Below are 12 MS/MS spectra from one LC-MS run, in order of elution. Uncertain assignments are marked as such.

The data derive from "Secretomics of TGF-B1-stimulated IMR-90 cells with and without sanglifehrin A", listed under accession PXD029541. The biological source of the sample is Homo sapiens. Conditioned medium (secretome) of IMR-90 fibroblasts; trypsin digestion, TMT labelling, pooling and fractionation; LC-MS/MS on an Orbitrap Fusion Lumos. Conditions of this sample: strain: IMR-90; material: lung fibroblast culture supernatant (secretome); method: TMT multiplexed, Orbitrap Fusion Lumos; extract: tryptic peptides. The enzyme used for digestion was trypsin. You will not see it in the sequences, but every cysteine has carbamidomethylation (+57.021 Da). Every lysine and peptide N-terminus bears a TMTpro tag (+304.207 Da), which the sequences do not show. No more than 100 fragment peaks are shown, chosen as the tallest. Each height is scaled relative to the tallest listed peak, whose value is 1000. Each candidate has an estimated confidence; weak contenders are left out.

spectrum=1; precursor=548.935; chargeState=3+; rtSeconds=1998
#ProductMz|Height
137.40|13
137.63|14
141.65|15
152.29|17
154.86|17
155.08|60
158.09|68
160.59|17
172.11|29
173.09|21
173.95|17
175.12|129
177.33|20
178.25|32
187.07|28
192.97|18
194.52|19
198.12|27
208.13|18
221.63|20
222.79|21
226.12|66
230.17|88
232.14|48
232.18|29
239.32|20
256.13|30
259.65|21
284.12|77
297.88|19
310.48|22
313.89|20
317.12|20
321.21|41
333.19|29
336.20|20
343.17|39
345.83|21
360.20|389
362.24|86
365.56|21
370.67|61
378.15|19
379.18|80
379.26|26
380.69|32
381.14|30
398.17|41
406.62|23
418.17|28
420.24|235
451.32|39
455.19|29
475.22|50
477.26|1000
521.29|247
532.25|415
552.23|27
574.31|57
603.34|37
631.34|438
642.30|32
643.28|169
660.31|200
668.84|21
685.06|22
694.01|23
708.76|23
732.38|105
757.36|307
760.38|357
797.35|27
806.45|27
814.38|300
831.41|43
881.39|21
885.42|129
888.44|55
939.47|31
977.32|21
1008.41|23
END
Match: GDPGEAGPQGDQGR
Confidence: 99%
Modifications: only the fixed ones; Share of listed intensity explained: 74%; Protein's organism: Homo sapiens
What each peak is:
- y1, 175.12
- y2, 232.14
- y3, 360.20
- y4, 475.22
- y5, 532.25
- y6, 660.31
- y7, 757.36
- y7^2+, 379.18
- y8, 814.38
- y9, 885.42
- b1, 362.24
- b2, 477.26
- b3, 574.31
- b4, 631.34
- b5, 760.38
- b6, 831.41
- b7, 888.44
- y1-NH3, 158.09
- y3-NH3, 343.17
- y6-NH3, 643.28
- y7-NH3^2+, 370.67
- y8-NH3, 797.35
- a4, 603.34
- a5, 732.38
- internal-PG, 155.08
- internal-GE, 187.07
- internal-PQ-CO, 198.12
- internal-PQ, 226.12
- internal-PGE, 284.12
- internal-PQGD, 398.17

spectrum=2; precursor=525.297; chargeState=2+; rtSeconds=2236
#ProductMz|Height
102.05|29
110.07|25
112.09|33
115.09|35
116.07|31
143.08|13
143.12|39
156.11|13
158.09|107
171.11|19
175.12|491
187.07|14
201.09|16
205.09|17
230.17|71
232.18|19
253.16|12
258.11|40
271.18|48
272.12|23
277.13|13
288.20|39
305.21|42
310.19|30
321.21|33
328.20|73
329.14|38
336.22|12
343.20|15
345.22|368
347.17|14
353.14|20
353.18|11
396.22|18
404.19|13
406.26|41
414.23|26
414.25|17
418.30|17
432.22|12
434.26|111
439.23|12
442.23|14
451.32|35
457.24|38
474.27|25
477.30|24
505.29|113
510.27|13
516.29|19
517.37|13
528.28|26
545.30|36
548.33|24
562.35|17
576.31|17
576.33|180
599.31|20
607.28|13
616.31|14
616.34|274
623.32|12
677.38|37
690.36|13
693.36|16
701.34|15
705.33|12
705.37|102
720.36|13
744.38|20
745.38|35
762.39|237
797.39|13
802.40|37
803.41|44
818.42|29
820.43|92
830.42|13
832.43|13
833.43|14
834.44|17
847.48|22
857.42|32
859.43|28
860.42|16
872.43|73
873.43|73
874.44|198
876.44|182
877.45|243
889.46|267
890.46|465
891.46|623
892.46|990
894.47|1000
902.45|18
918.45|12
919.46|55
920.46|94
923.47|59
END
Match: EAAEGLR
Confidence: 99%
Modifications: only the fixed ones; Share of listed intensity explained: 32%
What each peak is:
- y1, 175.12
- y2, 288.20
- y3, 345.22
- y4, 474.27
- y5, 545.30
- y6, 616.34
- b1, 434.26
- b2, 505.29
- b3, 576.33
- b4, 705.37
- b5, 762.39
- y1-NH3, 158.09
- y2-NH3, 271.18
- y3-NH3, 328.20
- y4-NH3, 457.24
- y5-NH3, 528.28
- y6-NH3, 599.31
- b5-H2O, 744.38
- a1, 406.26
- a2, 477.30
- a3, 548.33
- a4, 677.38
- prec-H2O^2+, 516.29
- internal-AEG, 258.11
- internal-AAE, 272.12
- internal-AAEG, 329.14
- immonium E, 102.05
- immonium R-NH3, 112.09
- whole tag, 305.21

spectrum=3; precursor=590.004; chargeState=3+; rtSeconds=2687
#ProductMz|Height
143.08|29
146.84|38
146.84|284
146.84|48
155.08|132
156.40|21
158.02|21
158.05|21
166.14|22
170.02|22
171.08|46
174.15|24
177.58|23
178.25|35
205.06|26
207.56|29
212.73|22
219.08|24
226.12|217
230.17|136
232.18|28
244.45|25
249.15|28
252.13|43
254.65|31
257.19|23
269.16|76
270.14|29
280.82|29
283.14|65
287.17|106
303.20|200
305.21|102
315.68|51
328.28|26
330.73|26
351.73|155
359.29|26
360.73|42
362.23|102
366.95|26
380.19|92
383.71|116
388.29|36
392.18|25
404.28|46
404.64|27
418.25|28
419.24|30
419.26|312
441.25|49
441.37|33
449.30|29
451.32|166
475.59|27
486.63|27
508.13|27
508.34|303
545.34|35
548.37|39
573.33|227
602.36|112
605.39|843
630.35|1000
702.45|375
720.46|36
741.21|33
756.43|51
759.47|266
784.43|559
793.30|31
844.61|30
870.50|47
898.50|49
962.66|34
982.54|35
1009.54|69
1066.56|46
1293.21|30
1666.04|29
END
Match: GGPGGPGPQGPPGK
Confidence: 99%
Modifications: only the fixed ones; Share of listed intensity explained: 71%; Protein's organism: Homo sapiens
What each peak is:
- y1, 451.32
- y2, 508.34
- y3, 605.39
- y3^2+, 303.20
- y4, 702.45
- y4^2+, 351.73
- y5, 759.47
- b1, 362.23
- b2, 419.26
- b4, 573.33
- b5, 630.35
- b7, 784.43
- b9, 1009.54
- b10, 1066.56
- y6-NH3, 870.50
- a4, 545.34
- a5, 602.36
- a7, 756.43
- internal-GP, 155.08
- internal-PQ, 226.12
- internal-PGP, 252.13
- internal-GPQ, 283.14
- internal-PGPQ, 380.19
- whole tag, 305.21

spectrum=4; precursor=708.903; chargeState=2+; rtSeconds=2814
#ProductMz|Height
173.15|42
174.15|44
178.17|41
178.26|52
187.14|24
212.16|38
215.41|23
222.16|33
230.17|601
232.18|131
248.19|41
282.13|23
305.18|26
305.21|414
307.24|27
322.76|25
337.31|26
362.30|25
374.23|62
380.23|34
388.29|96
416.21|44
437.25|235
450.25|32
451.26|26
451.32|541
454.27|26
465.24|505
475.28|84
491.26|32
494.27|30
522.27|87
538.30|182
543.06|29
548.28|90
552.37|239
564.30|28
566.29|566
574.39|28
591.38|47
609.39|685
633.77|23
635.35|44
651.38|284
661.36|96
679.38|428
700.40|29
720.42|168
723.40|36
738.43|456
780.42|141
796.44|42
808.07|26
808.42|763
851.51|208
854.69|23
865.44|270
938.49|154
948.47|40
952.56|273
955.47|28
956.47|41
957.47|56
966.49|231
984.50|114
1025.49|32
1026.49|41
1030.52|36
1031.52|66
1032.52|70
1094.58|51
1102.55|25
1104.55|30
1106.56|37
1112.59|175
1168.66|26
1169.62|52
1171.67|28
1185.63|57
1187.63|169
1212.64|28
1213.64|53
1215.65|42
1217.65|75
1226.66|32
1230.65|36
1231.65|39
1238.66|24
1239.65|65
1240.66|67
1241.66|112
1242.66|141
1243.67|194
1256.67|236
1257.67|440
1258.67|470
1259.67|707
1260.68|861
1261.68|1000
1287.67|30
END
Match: CTLEGTK
Confidence: 99%
Modifications: only the fixed ones; Share of listed intensity explained: 47%; Protein's organism: Homo sapiens
What each peak is:
- y1, 451.32
- y2, 552.37
- y3, 609.39
- y4, 738.43
- y5, 851.51
- y6, 952.56
- b1, 465.24
- b2, 566.29
- b3, 679.38
- b4, 808.42
- b5, 865.44
- b6, 966.49
- y3-H2O, 591.38
- y4-H2O, 720.42
- b2-H2O, 548.28
- b3-H2O, 661.36
- b6-H2O, 948.47
- a1, 437.25
- a2, 538.30
- a3, 651.38
- a4, 780.42
- a6, 938.49
- whole tag, 305.21

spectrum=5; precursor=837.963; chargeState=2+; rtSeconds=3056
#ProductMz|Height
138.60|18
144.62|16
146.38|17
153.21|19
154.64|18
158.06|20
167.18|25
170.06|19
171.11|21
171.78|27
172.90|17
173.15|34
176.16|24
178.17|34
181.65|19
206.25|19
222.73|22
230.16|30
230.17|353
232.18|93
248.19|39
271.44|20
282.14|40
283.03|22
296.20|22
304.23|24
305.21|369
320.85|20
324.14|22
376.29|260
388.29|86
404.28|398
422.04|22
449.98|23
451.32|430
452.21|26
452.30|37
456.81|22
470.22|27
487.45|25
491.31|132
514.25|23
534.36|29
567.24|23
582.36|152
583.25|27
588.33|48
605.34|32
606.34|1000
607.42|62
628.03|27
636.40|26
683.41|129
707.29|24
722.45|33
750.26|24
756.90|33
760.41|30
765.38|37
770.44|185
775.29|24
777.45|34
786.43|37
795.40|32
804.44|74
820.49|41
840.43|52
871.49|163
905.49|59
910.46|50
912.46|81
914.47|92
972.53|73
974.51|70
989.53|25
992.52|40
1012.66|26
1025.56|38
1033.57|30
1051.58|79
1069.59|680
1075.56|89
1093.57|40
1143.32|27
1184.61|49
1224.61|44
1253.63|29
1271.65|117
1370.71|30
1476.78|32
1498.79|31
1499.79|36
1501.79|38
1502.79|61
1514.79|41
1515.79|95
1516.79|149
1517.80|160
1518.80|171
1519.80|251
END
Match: VSDPTTSTMK
Confidence: 99%
Modifications: only the fixed ones; Share of listed intensity explained: 58%; Protein's organism: Homo sapiens
What each peak is:
- y1, 451.32
- y2, 582.36
- y3, 683.41
- y4, 770.44
- y5, 871.49
- y6, 972.53
- y7, 1069.59
- y8, 1184.61
- y9, 1271.65
- b1, 404.28
- b2, 491.31
- b3, 606.34
- b5, 804.44
- b6, 905.49
- b7, 992.52
- b8, 1093.57
- b9, 1224.61
- y7-H2O, 1051.58
- y9-H2O, 1253.63
- b3-H2O, 588.33
- b5-H2O, 786.43
- b7-H2O, 974.51
- b8-H2O, 1075.56
- a1, 376.29
- whole tag, 305.21

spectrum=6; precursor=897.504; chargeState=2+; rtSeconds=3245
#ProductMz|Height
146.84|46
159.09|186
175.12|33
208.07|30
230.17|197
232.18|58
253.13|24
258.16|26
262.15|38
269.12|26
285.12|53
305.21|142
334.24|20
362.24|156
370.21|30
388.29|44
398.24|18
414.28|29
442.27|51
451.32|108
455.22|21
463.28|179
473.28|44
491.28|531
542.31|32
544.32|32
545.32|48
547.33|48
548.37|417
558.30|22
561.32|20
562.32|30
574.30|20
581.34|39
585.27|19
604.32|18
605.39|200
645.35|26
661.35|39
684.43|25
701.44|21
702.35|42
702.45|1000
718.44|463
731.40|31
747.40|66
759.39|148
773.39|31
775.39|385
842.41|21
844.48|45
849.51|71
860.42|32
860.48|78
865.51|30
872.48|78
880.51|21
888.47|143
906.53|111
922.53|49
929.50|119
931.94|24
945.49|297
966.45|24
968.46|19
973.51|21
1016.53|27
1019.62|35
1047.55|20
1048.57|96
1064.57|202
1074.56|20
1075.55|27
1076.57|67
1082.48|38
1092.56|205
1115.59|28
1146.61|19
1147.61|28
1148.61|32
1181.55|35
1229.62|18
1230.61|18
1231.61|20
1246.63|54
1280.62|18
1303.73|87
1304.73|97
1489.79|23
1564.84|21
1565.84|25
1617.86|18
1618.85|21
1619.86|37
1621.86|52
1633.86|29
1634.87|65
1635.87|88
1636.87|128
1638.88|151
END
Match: HMEASLQELK
Confidence: 90%
Modifications: only the fixed ones; Share of listed intensity explained: 7%; Protein's organism: Homo sapiens
What each peak is:
- y1, 451.32
- b1, 442.27
- b3, 702.35
- b4, 773.39
- b5, 860.42
- b6, 973.51
- b8, 1230.61
- b5-H2O, 842.41
- a1, 414.28
- a2, 545.32
- whole tag, 305.21
- b8 isotope, 1231.61

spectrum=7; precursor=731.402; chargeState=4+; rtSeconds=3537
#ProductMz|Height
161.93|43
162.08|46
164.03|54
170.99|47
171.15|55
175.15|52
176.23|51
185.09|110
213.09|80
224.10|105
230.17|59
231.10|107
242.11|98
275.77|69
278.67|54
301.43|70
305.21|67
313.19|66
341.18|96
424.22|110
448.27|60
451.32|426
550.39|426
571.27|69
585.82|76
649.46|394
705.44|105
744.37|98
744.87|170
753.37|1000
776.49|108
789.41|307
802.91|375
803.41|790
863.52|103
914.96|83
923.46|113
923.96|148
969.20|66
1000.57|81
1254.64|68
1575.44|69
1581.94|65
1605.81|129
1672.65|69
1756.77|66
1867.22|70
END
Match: VTTVASHTSDSDVPSGVTEVVVK
Confidence: 90%
Modifications: only the fixed ones; Share of listed intensity explained: 62%; Protein's organism: Homo sapiens
What each peak is:
- y1, 451.32
- y2, 550.39
- y3, 649.46
- b4, 705.44
- b5, 776.49
- b6, 863.52
- b7, 1000.57
- b12^2+, 753.37
- b13^2+, 802.91
- b16^2+, 923.46
- b9-H2O^2+, 585.82
- b12-H2O^2+, 744.37
- internal-PS, 185.09
- internal-TE-H2O, 213.09
- internal-PSG-H2O, 224.10
- internal-TE, 231.10
- internal-PSG, 242.11
- internal-VPSG, 341.18
- internal-PSGVTE, 571.27
- whole tag, 305.21
- b12-H2O^2+ isotope, 744.87
- b16^2+ isotope, 923.96

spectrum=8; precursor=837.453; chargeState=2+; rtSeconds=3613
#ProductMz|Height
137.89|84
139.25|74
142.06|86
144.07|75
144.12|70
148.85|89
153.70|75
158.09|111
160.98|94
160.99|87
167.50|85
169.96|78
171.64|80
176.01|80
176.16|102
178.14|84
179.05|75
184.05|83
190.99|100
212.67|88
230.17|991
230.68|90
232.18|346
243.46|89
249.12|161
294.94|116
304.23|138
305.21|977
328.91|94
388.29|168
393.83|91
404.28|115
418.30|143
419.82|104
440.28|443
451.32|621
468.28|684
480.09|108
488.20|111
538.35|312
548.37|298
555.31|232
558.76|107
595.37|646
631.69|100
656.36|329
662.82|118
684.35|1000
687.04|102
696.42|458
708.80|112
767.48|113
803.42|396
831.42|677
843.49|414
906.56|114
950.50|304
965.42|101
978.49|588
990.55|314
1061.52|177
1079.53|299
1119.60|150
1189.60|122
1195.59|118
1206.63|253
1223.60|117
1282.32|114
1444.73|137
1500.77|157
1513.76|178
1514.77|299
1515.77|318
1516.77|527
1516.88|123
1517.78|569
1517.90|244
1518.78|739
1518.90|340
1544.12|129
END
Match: YSEFFTGSK
Confidence: 99%
Modifications: only the fixed ones; Share of listed intensity explained: 51%; Protein's organism: Homo sapiens
What each peak is:
- y1, 451.32
- y2, 538.35
- y3, 595.37
- y4, 696.42
- y5, 843.49
- y6, 990.55
- y7, 1119.60
- y8, 1206.63
- b1, 468.28
- b2, 555.31
- b3, 684.35
- b4, 831.42
- b5, 978.49
- b6, 1079.53
- b8, 1223.60
- y8-NH3, 1189.60
- b6-H2O, 1061.52
- a1, 440.28
- a3, 656.36
- a4, 803.42
- a5, 950.50
- a8, 1195.59
- internal-FT, 249.12
- whole tag, 305.21

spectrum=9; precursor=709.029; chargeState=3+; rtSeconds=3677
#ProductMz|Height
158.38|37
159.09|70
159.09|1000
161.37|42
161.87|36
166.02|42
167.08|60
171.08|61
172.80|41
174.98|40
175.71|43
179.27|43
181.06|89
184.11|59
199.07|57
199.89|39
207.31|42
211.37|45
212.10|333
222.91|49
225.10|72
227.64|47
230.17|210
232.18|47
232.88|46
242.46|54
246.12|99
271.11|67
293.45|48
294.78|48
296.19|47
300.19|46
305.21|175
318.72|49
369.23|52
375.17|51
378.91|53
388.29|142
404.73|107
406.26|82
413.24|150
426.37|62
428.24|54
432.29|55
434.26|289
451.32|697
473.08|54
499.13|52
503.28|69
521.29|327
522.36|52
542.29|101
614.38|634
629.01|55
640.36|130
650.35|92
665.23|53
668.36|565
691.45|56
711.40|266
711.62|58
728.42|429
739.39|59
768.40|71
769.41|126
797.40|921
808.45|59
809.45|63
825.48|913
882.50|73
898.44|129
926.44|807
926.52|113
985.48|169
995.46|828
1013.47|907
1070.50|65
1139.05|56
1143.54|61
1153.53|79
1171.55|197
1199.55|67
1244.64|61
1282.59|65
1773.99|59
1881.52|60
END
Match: ESFEESWTPNYK
Confidence: 99%
Modifications: only the fixed ones; Share of listed intensity explained: 76%; Protein's organism: Homo sapiens
What each peak is:
- y1, 451.32
- y2, 614.38
- y3, 728.42
- y4, 825.48
- y4^2+, 413.24
- y5, 926.52
- b1, 434.26
- b2, 521.29
- b3, 668.36
- b4, 797.40
- b5, 926.44
- b6, 1013.47
- b7, 1199.55
- y3-NH3, 711.40
- y4-NH3, 808.45
- y4-NH3^2+, 404.73
- b2-H2O, 503.28
- b3-H2O, 650.35
- b6-H2O, 995.46
- b8-H2O, 1282.59
- a1, 406.26
- a3, 640.36
- a4, 769.41
- a5, 898.44
- a6, 985.48
- a7, 1171.55
- internal-PN-CO, 184.11
- internal-PN, 212.10
- internal-SWT, 375.17
- immonium W, 159.09
- whole tag, 305.21

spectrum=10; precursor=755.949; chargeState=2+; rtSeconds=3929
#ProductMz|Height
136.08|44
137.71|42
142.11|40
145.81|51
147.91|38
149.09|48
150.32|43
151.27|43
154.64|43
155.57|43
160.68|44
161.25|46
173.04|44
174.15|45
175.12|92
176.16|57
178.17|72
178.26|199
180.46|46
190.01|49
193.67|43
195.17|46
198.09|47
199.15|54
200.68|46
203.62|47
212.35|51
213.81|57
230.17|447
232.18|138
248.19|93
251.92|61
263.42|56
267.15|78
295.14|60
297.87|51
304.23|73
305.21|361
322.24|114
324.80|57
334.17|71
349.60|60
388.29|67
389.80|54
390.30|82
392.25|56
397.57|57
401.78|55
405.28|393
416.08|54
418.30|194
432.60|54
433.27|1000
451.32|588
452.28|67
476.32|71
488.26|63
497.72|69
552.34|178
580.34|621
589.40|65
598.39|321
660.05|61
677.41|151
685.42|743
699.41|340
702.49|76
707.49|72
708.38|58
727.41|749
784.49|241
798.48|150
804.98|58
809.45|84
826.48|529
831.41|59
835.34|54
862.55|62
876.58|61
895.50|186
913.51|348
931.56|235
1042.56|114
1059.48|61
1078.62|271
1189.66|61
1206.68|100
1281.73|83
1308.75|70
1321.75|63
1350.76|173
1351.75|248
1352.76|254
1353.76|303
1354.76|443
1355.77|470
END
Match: QFFVSFK
Confidence: 99%
Modifications: only the fixed ones; Share of listed intensity explained: 53%; Protein's organism: Homo sapiens
What each peak is:
- y1, 451.32
- y2, 598.39
- y3, 685.42
- y4, 784.49
- y5, 931.56
- y6, 1078.62
- b1, 433.27
- b2, 580.34
- b3, 727.41
- b4, 826.48
- b5, 913.51
- b4-NH3, 809.45
- b5-H2O, 895.50
- b6-H2O, 1042.56
- a1, 405.28
- a2, 552.34
- a3, 699.41
- a4, 798.48
- internal-FF-CO, 267.15
- internal-FF, 295.14
- internal-FVS, 334.17
- whole tag, 305.21

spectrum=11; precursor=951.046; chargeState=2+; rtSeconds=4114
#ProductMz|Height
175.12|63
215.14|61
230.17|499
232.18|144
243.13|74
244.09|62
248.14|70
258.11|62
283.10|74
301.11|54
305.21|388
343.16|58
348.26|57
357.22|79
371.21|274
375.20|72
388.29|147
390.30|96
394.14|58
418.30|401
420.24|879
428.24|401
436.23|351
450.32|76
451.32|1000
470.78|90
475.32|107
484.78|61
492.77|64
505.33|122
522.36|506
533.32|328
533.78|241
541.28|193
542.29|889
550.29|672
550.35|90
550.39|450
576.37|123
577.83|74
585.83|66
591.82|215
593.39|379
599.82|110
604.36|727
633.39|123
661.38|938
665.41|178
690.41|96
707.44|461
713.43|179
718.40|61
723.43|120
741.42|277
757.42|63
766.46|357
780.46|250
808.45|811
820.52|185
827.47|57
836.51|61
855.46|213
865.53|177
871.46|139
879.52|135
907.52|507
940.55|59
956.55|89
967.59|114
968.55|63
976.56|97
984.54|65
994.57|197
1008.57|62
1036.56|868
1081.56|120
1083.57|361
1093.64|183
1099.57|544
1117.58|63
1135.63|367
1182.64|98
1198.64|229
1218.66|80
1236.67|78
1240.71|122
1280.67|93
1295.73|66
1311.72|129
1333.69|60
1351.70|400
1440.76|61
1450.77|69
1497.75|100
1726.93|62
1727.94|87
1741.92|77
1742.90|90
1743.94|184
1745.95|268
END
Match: DLQFVEVTDVK
Confidence: 99%
Modifications: only the fixed ones; Share of listed intensity explained: 42%; Protein's organism: Homo sapiens
What each peak is:
- y1, 451.32
- y2, 550.39
- y3, 665.41
- y4, 766.46
- y5, 865.53
- y6, 994.57
- y7, 1093.64
- y8, 1240.71
- b1, 420.24
- b2, 533.32
- b3, 661.38
- b4, 808.45
- b5, 907.52
- b6, 1036.56
- b7, 1135.63
- b8, 1236.67
- b9, 1351.70
- b10, 1450.77
- y6-H2O, 976.56
- b8-H2O, 1218.66
- b9-H2O, 1333.69
- a2, 505.33
- a3, 633.39
- a4, 780.46
- a5, 879.52
- a6, 1008.57
- internal-QFV, 375.20
- whole tag, 305.21

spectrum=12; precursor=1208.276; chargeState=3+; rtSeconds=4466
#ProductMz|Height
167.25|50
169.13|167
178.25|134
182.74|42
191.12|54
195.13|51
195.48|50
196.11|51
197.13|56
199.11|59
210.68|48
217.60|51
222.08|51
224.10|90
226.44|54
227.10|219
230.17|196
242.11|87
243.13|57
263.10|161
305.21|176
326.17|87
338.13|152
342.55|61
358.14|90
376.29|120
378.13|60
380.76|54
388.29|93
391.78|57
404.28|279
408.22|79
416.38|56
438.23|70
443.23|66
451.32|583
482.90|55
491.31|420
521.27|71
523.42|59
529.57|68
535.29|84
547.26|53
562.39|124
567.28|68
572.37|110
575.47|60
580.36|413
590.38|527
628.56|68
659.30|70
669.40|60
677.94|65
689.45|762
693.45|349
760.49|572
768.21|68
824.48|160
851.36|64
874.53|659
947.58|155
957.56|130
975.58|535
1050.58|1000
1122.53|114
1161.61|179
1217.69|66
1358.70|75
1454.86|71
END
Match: VSVVANTP[+15.9949]SGPVEAFDFDEYQPEMLEK
Confidence: 45%
Close rivals: VSVVANTPSGP[+15.9949]VEAFDFDEYQPEMLEK (confidence 45%)
Protein's organism: Homo sapiens
What each peak is (best match):
- y1, 451.32
- y2, 580.36
- y3, 693.45
- y4, 824.48
- y6, 1050.58
- b1, 404.28
- b2, 491.31
- b3, 590.38
- b4, 689.45
- b5, 760.49
- b6, 874.53
- b7, 975.58
- y7-NH3, 1161.61
- b3-H2O, 572.37
- b7-H2O, 957.56
- a1, 376.29
- a3, 562.39
- a7, 947.58
- internal-PV-CO, 169.13
- internal-PV, 197.13
- internal-PE-CO, 199.11
- internal-SGP-H2O, 224.10
- internal-PE, 227.10
- internal-SGP, 242.11
- internal-LE, 243.13
- internal-FD, 263.10
- internal-PVE, 326.17
- internal-PEM, 358.14
- internal-DFD, 378.13
- internal-PVEAFD, 659.30
- whole tag, 305.21